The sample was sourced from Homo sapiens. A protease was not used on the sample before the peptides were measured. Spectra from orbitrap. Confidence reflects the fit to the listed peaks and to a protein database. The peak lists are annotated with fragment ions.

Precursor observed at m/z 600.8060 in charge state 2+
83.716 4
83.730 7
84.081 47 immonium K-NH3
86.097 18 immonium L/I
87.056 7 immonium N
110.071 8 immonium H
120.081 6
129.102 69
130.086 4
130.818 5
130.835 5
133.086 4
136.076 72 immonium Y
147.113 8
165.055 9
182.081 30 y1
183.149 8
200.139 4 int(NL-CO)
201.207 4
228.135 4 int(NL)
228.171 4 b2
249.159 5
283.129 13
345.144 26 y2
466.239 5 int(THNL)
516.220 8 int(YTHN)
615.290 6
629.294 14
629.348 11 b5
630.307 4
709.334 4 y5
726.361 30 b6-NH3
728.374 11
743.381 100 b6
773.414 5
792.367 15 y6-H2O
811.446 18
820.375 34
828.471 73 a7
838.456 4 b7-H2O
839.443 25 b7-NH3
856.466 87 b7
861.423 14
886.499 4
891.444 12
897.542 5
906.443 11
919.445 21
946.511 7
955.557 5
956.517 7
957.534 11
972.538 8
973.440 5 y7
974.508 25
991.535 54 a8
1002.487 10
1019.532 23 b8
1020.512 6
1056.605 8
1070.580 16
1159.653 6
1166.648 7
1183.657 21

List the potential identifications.
KVYTHNLYY - near certain, 99%

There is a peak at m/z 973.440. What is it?
Peak m/z 973.440 -> y7: the last 7 residues (YTHNLYY), charge 1+.

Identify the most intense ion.
Identity of m/z 743.381: b6 - the first 6 residues (KVYTHN), charge 1+.

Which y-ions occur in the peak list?
y1, y2, y5 and y7.